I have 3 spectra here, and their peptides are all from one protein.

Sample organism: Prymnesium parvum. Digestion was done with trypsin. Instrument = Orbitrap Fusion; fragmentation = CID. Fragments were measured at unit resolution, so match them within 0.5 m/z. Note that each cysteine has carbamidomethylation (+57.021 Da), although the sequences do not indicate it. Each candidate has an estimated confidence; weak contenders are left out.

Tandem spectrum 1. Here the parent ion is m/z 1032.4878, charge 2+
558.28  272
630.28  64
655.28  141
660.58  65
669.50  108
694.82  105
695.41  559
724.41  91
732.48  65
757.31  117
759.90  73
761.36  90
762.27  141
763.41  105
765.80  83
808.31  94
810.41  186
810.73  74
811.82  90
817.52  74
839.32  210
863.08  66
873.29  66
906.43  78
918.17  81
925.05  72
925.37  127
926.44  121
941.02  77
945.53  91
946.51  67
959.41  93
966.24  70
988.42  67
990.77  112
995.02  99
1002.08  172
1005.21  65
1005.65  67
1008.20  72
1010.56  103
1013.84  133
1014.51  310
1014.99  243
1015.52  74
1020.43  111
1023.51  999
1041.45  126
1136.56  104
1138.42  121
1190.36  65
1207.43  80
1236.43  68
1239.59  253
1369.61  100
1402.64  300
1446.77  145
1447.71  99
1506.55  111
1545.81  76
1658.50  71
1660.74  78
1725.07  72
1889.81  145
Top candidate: TLGDFQYTDGGVDHGINVR
Confidence: very high
Ion assignments:
y5: 558.28
y6: 695.41
y7: 810.41
y12: 1239.59
y13: 1402.64
y14 2+: 765.80
y17 2+: 925.37
b8: 926.44
b9: 1041.45
b13: 1369.61
b14: 1506.55
b18: 1889.81
b18 2+: 945.53
y10-H2O: 1005.65
y15-NH3: 1660.74
b7-NH3: 808.31
b12-H2O: 1236.43
y15 2+ or b16 2+: 839.32
b11-NH3 or y11: 1138.42

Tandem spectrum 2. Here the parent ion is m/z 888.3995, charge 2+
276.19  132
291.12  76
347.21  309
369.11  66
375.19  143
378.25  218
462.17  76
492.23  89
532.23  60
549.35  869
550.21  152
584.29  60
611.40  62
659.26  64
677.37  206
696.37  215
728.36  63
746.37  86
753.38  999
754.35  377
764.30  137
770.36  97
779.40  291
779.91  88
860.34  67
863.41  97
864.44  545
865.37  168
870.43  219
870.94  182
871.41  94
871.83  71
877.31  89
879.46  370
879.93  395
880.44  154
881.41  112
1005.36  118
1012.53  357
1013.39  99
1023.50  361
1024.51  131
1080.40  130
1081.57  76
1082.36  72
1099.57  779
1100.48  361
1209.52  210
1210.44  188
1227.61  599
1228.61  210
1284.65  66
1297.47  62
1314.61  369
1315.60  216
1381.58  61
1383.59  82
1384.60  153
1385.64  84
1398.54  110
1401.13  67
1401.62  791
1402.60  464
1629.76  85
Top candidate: FAGVSSQSMQGFGNSGSK
Confidence: very high
Ion assignments:
y3: 291.12
y4: 378.25
y5: 492.23
y7: 696.37
y8: 753.38
y9: 881.41
y10: 1012.53
y11: 1099.57
y12: 1227.61
y13: 1314.61
y14: 1401.62
y16 2+: 779.40
b3: 276.19
b4: 375.19
b5: 462.17
b7: 677.37
b8: 764.30
b10: 1023.50
b11: 1080.40
b13: 1284.65
b14: 1398.54
b17: 1629.76
y9-H2O: 863.41
y9-NH3: 864.44
y13-NH3: 1297.47
y14-H2O: 1383.59
y14-NH3: 1384.60
y16-H2O 2+: 770.36
b7-H2O: 659.26
b8-H2O: 746.37
b14-NH3: 1381.58
a4: 347.21
y6 or b6: 549.35
b12-H2O or y12-H2O: 1209.52
precursor-H2O 2+: 879.46
y8 13C: 754.35
y9-NH3 13C: 865.37
y10 13C: 1013.39
b10 13C: 1024.51
y11 13C: 1100.48
y12 13C: 1228.61
y13 13C: 1315.60
y14-NH3 13C: 1385.64
y14 13C: 1402.60

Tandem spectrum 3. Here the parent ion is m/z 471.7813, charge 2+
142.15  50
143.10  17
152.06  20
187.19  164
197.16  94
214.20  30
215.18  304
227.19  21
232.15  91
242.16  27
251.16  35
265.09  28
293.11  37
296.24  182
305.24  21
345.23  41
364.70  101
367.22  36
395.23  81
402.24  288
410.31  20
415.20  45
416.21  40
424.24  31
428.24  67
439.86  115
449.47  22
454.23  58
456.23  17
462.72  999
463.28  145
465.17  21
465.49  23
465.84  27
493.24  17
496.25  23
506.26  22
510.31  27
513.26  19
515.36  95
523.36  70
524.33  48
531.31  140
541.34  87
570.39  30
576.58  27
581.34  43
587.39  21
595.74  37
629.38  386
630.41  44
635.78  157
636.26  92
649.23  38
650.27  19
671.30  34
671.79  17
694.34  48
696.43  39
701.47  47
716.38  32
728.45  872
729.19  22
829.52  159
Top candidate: ITVNLPASK
Confidence: very high
Ion assignments:
y3: 305.24
y4: 402.24
y5: 515.36
y6: 629.38
y7: 728.45
y7 2+: 364.70
y8: 829.52
b2: 215.18
b4: 428.24
b5: 541.34
b2-H2O: 197.16
b3-H2O: 296.24
b4-H2O: 410.31
b5-H2O: 523.36
a2: 187.19
precursor-H2O 2+: 462.72
y6 13C: 630.41

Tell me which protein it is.
ENTH domain-containing protein (AB1Y20_006029, A0AB34J237).

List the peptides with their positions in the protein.
TLGDFQYTDGGVDHGINVR (158-176), FAGVSSQSMQGFGNSGSK (206-223), ITVNLPASK (273-281).

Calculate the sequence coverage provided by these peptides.
Residues covered: 46; residues in the protein: 623; coverage: 7%.